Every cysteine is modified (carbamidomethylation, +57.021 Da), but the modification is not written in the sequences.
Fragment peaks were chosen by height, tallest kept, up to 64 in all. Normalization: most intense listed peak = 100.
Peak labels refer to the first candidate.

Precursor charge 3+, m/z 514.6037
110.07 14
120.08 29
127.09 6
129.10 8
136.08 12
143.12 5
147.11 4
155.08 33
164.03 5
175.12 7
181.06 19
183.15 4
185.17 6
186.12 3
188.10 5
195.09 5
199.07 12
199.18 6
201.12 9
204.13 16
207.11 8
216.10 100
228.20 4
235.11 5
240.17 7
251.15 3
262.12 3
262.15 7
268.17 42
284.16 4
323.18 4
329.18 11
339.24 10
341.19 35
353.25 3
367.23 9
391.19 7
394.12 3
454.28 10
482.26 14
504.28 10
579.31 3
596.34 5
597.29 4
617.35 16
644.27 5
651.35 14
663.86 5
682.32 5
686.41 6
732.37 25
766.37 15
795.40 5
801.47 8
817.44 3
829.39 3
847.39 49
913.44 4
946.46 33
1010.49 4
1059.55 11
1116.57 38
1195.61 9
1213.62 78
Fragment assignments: [(147.11, "y1 +K"), (204.13, "y2 +G"), (341.19, "y3 +H"), (454.28, "y4 +L"), (617.35, "y5 +Y"), (732.37, "y6 +D"), (847.39, "y7 +D"), (946.46, "y8 +V"), (1059.55, "y9 +L"), (1116.57, "y10 +G"), (1213.62, "y11 +P"), (663.86, "y12^2 +L"), (216.10, "b2 +SQ"), (329.18, "b3 +L"), (596.34, "b6 +PGL"), (129.10, "y1-H2O"), (186.12, "y2-H2O"), (323.18, "y3-H2O"), (829.39, "y7-H2O"), (1195.61, "y11-H2O"), (199.07, "b2-NH3"), (579.31, "b6-NH3"), (188.10, "a2"), (127.09, "internal PG-CO"), (155.08, "internal PG"), (195.09, "internal HG"), (251.15, "internal LH"), (268.17, "internal LPG"), (367.23, "internal PGLV"), (394.12, "internal DDY"), (482.26, "internal PGLVD"), (597.29, "internal PGLVDD"), (110.07, "Imm-H"), (136.08, "Imm-Y")]
Plausible peptides:
- SQLPGLVDDYLHGK - firm
Theoretical neutral mass: 1540.7886 Da
Error: +0.5 ppm
Bonds covered: 12 of 13
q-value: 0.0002
Species: Sordaria macrospora
Observed mass: 1540.789 Da
Order taken from the database: S1-Q2

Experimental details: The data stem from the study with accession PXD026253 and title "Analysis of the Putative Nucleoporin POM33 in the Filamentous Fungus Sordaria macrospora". Biological source: Sordaria macrospora. Sample details: material: mycelium; medium: biomalt maize medium (BMM), liquid; time: 3 days growth; extract: anti-TagRFP-T pulldown, in-gel tryptic digest. Proteins were digested with trypsin. What were the spectra measured on? Q Exactive HF. Fragment m/z values are singly charged equivalents where a charge could be assigned, and as recorded otherwise.